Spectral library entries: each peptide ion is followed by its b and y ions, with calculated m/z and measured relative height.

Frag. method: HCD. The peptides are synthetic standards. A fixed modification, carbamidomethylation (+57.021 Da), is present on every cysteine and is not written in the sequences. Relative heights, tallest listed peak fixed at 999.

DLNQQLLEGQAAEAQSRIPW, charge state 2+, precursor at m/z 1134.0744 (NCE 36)
205.097	132	y1
229.118	208	b2
302.150	999	y2
343.161	159	b3
471.220	252	b4
571.335	143	y4
599.278	165	b5
658.367	144	y5
712.362	169	b6
786.426	143	y6
857.463	290	y7
986.505	161	y8
1057.542	220	y9
1128.580	290	y10
1256.638	78	y11
1313.660	422	y12
1442.702	187	y13

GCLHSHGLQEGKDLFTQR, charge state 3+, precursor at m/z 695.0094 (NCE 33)
175.119	128	y1
218.059	159	b2
303.178	50	y2
375.161	29	b7++
404.225	62	y3
468.202	40	b4
482.764	23	y8++
495.732	42	b9++
551.294	153	y4
555.234	25	b5
560.254	14	b10++
664.378	207	y5
692.293	24	b6
696.367	999	y12++
749.315	55	b7
764.897	67	y13++
779.405	268	y6
808.413	62	y14++
862.399	62	b8
876.942	21	y15++
907.500	20	y7
964.521	131	y8
1093.564	79	y9
1119.500	18	b10

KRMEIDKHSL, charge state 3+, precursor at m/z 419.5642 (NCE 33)
110.071	999	imm H
132.102	482	y1
219.134	550	y2
242.648	37	y4++
273.147	92	b4++
285.203	87	b2
300.161	49	y5++
329.689	31	b5++
356.193	652	y3
356.703	81	y6++
387.202	118	b6++
416.244	96	b3
484.288	224	y4
519.779	128	b8++
545.286	546	b4
563.295	294	b9++
564.795	122	y9++
599.315	554	y5
658.370	97	b5
712.399	103	y6
773.397	839	b6
901.492	365	b7

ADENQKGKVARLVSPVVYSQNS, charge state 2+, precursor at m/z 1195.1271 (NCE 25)
220.093	37	y2
348.151	62	y3
435.183	77	y4
558.215	115	b5
598.247	256	y5
686.310	87	b6
697.315	166	y6
705.397	51	b13++
846.973	133	b16++
871.427	101	b8
893.436	410	y8
896.507	570	b17++
916.523	109	y17++
970.495	81	b9
978.039	740	b18++
980.468	322	y9
1021.555	307	b19++
1037.574	187	y19++
1041.532	61	b10
1085.584	533	b20++
1102.095	999	y20++
1142.606	657	b21++
1197.633	62	b11
1310.718	86	b12
1348.722	49	y12
1409.786	322	b13
1419.759	99	y13
1496.818	189	b14
1518.828	86	y14
1692.939	69	b16
1703.944	123	y16
1792.008	90	b17

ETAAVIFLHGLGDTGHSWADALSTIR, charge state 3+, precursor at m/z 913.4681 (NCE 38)
175.119	374	y1
231.098	156	b2
288.203	74	y2
302.135	589	b3
373.172	763	b4
389.251	79	y3
472.240	334	b5
476.283	260	y4
585.324	113	b6
589.367	149	y5
628.823	72	y11++
657.333	24	y12++
660.404	999	y6
707.857	77	y13++
732.393	60	b7
765.371	14	y14++
775.431	310	y7
793.882	42	y15++
845.477	15	b8
846.468	507	y8
850.424	32	y16++
853.928	11	b17++
878.934	242	y17++
947.464	357	y18++
982.536	26	b9
1004.006	67	y19++
1032.547	457	y9
1039.557	30	b10
1077.540	79	y20++
1119.579	612	y10
1134.082	75	y21++
1183.616	26	y22++
1219.135	27	y23++
1254.653	18	y24++
1256.638	120	y11
1313.660	126	y12
1324.690	24	b13
1414.707	200	y13
1482.759	21	b15
1529.734	41	y14
1586.756	158	y15
1699.840	42	y16
1756.861	143	y17
1893.920	22	y18

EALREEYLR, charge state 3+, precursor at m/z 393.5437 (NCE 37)
175.119	999	y1
201.087	12	b2
288.203	567	y2
433.230	381	y6++
451.266	594	y3
470.272	29	b4
489.772	332	y7++
525.291	111	y8++
580.309	159	y4
599.315	67	b5
709.352	244	y5

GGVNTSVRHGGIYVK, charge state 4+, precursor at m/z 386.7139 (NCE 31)
115.050	346	b2
147.113	842	y1
205.126	15	y3++
214.119	170	b3
246.181	394	y2
372.549	56	y10+++
386.209	29	b8++
387.219	273	y7++
406.231	139	y11+++
409.245	256	y3
433.558	96	b13+++
444.246	170	y12+++
454.738	86	b9++
465.269	109	y8++
483.249	22	b10++
511.760	146	b11++
514.804	340	y9++
558.320	999	y10++
568.302	30	b12++
579.350	82	y5
608.844	742	y11++
636.372	176	y6
649.834	26	b13++
665.865	524	y12++
773.430	70	y7

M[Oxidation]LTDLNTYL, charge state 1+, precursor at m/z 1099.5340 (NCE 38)
261.127	999	b2
295.165	80	y2
362.174	219	b3
477.201	540	b4
590.285	56	b5

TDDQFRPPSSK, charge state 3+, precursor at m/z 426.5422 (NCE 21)
147.113	17	y1
217.082	162	b2
234.145	10	y2
258.145	17	y5++
321.177	2	y3
332.109	22	b3
336.195	41	y6++
382.172	20	b6++
409.730	106	y7++
418.230	16	y4
430.698	3	b7++
460.167	9	b4
473.759	140	y8++
515.282	76	y5
531.272	999	y9++
566.257	3	b10++
588.786	920	y10++
607.236	3	b5
671.383	12	y6
763.337	9	b6
818.452	22	y7

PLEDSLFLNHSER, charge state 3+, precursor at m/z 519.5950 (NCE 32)
175.119	732	y1
211.144	921	b2
264.630	262	y4++
304.162	177	y2
321.651	174	y5++
340.187	241	b3
391.194	634	y3
451.728	465	y7++
455.214	269	b4
508.270	135	y8++
528.253	512	y4
542.246	104	b5
551.786	474	y9++
609.299	696	y10++
642.295	978	y5
655.330	274	b6
673.820	999	y11++
730.362	775	y12++
755.379	723	y6
802.398	120	b7
902.448	691	y7
1217.591	77	y10

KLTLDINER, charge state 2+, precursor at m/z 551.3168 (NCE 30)
175.119	75	y1
242.186	135	b2
304.162	10	y2
343.234	36	b3
418.204	40	y3
456.318	27	b4
487.269	4	y8++
531.289	190	y4
571.345	37	b5
646.315	213	y5
684.429	8	b6
759.400	221	y6
860.447	999	y7
927.515	12	b8
973.531	472	y8

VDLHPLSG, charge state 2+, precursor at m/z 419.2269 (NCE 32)
163.071	661	y2
215.103	271	b2
276.155	67	y3
281.653	15	b5++
328.187	20	b3
373.208	999	y4
465.246	442	b4
510.267	139	y5
562.298	134	b5
623.351	127	y6
675.382	100	b6
738.378	482	y7
762.414	11	b7